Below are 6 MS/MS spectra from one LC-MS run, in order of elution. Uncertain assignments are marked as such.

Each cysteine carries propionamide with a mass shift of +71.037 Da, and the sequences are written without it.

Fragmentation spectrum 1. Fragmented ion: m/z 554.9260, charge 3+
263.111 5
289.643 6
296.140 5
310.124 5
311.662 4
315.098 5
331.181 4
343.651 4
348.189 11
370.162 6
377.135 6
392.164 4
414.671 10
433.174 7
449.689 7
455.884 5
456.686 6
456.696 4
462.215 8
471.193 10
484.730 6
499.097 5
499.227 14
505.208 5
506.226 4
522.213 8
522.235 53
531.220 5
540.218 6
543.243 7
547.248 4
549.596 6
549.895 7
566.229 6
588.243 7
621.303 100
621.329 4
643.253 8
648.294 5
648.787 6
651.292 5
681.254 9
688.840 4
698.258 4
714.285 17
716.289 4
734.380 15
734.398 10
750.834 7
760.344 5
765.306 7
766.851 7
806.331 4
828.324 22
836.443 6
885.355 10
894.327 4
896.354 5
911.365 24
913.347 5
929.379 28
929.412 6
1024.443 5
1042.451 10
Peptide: FN[Deamidated]AHGDANTIVCNSK
Confidence: high, 90%
Share of listed intensity explained: 53%; Backbone bonds with an ion: 8 of 14
Explained peaks: 621.303 is y5; 522.235 is y4; 929.379 is b9; 911.365 is b9-H2O; 828.324 is b8; 714.285 is b7; 734.380 is y6; 348.189 is y3; 414.671 is b8^2; 471.193 is b4; 1042.451 is b10; 643.253 is b6; 456.686 is b9-NH3^2; 1024.443 is b10-H2O; 505.208 is y4-NH3

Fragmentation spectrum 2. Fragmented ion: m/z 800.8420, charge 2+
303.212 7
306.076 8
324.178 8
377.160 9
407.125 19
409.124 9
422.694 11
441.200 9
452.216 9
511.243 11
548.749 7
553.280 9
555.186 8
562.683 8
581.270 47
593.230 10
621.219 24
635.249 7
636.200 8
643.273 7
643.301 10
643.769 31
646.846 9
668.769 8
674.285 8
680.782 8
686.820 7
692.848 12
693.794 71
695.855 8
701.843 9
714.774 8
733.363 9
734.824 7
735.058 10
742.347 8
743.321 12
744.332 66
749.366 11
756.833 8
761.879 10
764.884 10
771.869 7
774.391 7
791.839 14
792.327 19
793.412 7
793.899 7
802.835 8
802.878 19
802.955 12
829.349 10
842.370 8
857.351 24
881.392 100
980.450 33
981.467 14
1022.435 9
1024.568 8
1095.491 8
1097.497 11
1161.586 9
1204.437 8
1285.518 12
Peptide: not identified

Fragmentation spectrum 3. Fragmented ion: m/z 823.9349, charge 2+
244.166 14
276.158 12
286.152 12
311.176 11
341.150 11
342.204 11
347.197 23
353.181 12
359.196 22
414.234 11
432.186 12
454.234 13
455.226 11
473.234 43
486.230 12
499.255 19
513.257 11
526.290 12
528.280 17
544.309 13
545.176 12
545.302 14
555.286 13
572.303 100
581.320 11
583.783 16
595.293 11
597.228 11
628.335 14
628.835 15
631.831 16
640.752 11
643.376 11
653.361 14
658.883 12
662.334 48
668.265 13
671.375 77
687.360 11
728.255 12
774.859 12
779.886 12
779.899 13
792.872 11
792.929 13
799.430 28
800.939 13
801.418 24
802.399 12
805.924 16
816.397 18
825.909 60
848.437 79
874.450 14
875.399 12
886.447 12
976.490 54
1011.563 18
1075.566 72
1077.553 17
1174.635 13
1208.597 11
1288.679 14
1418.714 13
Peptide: TKENVVQSVTS[Formyl]VAEK
Confidence: moderate, 65%
Other contenders: TKENVVQSVT[Formyl]SVAEK [very low, 25%]
The doubt is over which residue is modified.
Explained peaks (first sequence): 572.303 is b5; 848.437 is y8; 671.375 is b6; 1075.566 is y10; 976.490 is y9; 662.334 is y6; 473.234 is b4; 799.430 is b7; 347.197 is y3; 359.196 is b3; 1288.679 is y12; 653.361 is b6-H2O; 544.309 is a5; 555.286 is b5-NH3; 1174.635 is y11; 276.158 is y2; 886.447 is b8; 643.376 is a6; 455.226 is b4-H2O; 414.234 is int VVQS

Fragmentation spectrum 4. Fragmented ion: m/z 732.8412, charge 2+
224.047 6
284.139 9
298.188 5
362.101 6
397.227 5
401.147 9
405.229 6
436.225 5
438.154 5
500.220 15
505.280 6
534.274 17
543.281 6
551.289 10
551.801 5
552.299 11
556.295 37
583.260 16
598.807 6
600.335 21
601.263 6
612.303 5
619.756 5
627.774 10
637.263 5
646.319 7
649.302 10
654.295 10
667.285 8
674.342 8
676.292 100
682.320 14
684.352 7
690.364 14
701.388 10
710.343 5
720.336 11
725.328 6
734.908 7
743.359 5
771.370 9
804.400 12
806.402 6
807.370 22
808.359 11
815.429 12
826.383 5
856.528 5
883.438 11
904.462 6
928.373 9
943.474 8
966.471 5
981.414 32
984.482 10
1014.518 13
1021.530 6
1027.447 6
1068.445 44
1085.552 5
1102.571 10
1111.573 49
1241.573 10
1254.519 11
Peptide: LPWSCSADEVMR
Confidence: very high, 99%
Share of listed intensity explained: 36%; Backbone bonds with an ion: 9 of 11; Peptide ends: one end was not made by the enzyme
Explained peaks: 676.292 is y11^2; 1068.445 is y9; 981.414 is y8; 807.370 is y7; 534.274 is y4; 1254.519 is y10; 720.336 is y6; 649.302 is y5; 627.774 is y10^2; 667.285 is y11-H2O^2; 405.229 is y3; 397.227 is b3

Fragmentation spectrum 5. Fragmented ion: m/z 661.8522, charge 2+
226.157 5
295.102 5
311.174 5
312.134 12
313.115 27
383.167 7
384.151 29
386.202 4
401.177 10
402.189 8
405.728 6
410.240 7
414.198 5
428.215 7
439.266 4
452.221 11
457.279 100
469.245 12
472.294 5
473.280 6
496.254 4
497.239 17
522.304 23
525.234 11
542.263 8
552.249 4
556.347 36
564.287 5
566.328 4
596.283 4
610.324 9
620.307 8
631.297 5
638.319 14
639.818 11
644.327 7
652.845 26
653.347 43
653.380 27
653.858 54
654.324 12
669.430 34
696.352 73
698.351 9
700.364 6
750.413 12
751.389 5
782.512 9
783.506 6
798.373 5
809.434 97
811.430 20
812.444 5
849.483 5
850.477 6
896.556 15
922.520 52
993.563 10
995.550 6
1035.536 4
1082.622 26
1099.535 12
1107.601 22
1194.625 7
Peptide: QSNAILCYIAR
Confidence: very high, 99%
Share of listed intensity explained: 41%; Backbone bonds with an ion: 7 of 10; Peptide ends: one end was not made by the enzyme
Explained peaks: 809.434 is y6; 696.352 is y5; 922.520 is y7; 384.151 is b4-NH3; 313.115 is b3-NH3; 652.845 is prec-H2O^2; 522.304 is y4; 1107.601 is y9; 497.239 is b5-NH3; 312.134 is b3-H2O; 993.563 is y8; 401.177 is b4; 610.324 is b6-NH3; 383.167 is b4-H2O; 1194.625 is y10; 564.287 is int ILCY; 386.202 is int SNAI; 496.254 is b5-H2O

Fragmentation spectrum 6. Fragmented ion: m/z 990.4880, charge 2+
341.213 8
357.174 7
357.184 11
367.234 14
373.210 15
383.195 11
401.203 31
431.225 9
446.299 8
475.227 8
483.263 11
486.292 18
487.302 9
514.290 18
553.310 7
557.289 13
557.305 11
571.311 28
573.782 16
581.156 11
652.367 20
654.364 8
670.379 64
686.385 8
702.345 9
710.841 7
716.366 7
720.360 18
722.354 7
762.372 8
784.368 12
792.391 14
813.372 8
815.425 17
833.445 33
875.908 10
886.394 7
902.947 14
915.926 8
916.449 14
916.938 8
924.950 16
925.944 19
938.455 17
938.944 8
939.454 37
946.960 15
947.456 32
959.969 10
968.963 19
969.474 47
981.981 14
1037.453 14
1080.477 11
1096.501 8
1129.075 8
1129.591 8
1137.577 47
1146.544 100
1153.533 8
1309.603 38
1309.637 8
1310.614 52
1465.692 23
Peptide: AESLIGVYPEQGDCVISK at M+1
Confidence: high, 90%
Share of listed intensity explained: 45%; Backbone bonds with an ion: 7 of 17
Explained peaks: 1146.544 is y10; 670.379 is b7; 1310.614 is y11 isotope; 1309.603 is y11; 833.445 is b8; 401.203 is b4; 571.311 is b6; 1465.692 is y13; 652.367 is b7-H2O; 486.292 is a5; 514.290 is b5; 815.425 is b8-H2O; 573.782 is y10^2; 373.210 is a4; 792.391 is y7; 383.195 is b4-H2O; 446.299 is y4

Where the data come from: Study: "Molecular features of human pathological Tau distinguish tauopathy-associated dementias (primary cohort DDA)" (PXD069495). Derived from Homo sapiens. The proteins underwent trypsin digestion. Instrument for these spectra: timsTOF Pro.